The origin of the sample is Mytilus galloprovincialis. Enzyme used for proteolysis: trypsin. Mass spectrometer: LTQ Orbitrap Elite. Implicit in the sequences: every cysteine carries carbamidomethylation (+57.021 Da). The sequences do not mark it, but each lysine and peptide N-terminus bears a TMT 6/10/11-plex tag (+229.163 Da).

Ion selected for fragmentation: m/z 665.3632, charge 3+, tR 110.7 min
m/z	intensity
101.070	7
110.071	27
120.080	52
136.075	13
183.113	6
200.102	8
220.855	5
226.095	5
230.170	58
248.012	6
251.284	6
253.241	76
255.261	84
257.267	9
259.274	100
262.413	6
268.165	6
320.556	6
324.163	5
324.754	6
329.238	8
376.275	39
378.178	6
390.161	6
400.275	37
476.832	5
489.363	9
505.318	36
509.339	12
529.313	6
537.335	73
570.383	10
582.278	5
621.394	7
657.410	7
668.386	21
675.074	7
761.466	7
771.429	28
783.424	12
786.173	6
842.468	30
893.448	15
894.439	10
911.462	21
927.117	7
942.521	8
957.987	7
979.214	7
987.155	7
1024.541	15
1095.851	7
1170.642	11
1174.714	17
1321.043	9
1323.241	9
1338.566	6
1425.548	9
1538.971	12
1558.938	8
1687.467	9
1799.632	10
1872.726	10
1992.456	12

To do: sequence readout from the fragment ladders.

The 3+ precursor ion, m/z 665.3632, has neutral mass 1993.068 Da.

Take water plus a proton (19.018) as the start and read the y series from the C-terminus:
y1 376.275: +357.257 = K(+229.16)
y2 505.318: +129.043 = E
y3 668.386: +163.068 = Y
y5 911.462: +243.076 = possibly D + Q, or E + N (order not shown)
y6 1024.541: +113.079 = L/I
Delta (MH+ - last y): 969.53 = a stretch that the mass alone does not identify

b series (read from the N-terminus; start 1.007, a proton):
b1 329.238: +328.231 = V with the terminal +229.16
b2 400.275: +71.037 = A
b3 537.335: +137.060 = H
b5 771.429: +234.094 = possibly A + Y, or F + S, or H + P (order not shown)
b6 842.468: +71.039 = A

Joining the ladders at b 842.468 and y 1024.541: 128.07 = Q

Putting the steps together: VAH<gap 234.094>AQL<gap 243.076>YEK. This is not a full sequence. Mass does not tell L from I, so L stands for either.

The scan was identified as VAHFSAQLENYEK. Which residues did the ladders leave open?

FS weighs 234.100, for the gap of 234.094.
EN weighs 243.086, for the gap of 243.076.
Its calculated mass is 1993.067 Da, and the precursor gives 1993.068.

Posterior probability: 99%
Annotated peaks:
mz,ion
101.070,immonium Q
110.071,immonium H
120.080,immonium F
136.075,immonium Y
230.170,tag ion
329.238,b1
376.275,y1
400.275,b2
505.318,y2
509.339,a3
537.335,b3
668.386,y3
771.429,b5
842.468,b6
893.448,y5-H2O
894.439,y5-NH3
911.462,y5
1024.541,y6